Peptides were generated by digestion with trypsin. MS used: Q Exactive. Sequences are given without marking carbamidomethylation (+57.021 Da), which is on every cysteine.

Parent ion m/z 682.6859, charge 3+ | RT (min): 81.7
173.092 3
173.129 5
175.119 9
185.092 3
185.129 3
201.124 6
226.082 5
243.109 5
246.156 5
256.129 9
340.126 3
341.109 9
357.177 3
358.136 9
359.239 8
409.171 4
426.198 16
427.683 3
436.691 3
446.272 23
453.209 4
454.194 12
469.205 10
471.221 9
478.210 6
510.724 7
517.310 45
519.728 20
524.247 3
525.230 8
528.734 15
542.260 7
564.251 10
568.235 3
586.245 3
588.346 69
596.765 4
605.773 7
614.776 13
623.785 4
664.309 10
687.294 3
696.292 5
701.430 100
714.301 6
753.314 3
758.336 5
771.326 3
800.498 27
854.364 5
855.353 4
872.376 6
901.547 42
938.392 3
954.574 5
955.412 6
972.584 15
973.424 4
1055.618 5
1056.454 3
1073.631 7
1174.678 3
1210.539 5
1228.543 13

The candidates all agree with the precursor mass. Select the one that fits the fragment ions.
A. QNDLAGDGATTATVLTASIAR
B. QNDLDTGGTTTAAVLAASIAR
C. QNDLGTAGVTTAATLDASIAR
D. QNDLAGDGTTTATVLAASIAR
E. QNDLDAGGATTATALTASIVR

The answer is D. b and y ions matched to peaks: 11 for A, 13 for B, 8 for C, 20 for D and 7 for E.

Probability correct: 99%
Annotated peaks: 173.092 [internal TA] | 173.129 [internal TV-CO] | 175.119 [y1] | 185.129 [internal LA] | 201.124 [internal TV] | 226.082 [b2-NH3] | 243.109 [b2] | 246.156 [y2] | 340.126 [b3-H2O] | 341.109 [b3-NH3] | 357.177 [internal DLAG] | 358.136 [b3] | 359.239 [y3] | 446.272 [y4] | 453.209 [b4-H2O] | 454.194 [b4-NH3] | 471.221 [b4] | 517.310 [y5] | 524.247 [b5-H2O] | 525.230 [b5-NH3] | 542.260 [b5] | 588.346 [y6] | 696.292 [b7-H2O] | 701.430 [y7] | 714.301 [b7] | 753.314 [b8-H2O] | 771.326 [b8] | 800.498 [y8] | 854.364 [b9-H2O] | 855.353 [b9-NH3] | 872.376 [b9] | 901.547 [y9] | 954.574 [y10-H2O] | 955.412 [b10-H2O] | 972.584 [y10] | 973.424 [b10] | 1055.618 [y11-H2O] | 1056.454 [b11-H2O] | 1073.631 [y11] | 1174.678 [y12] | 1228.543 [b13-H2O]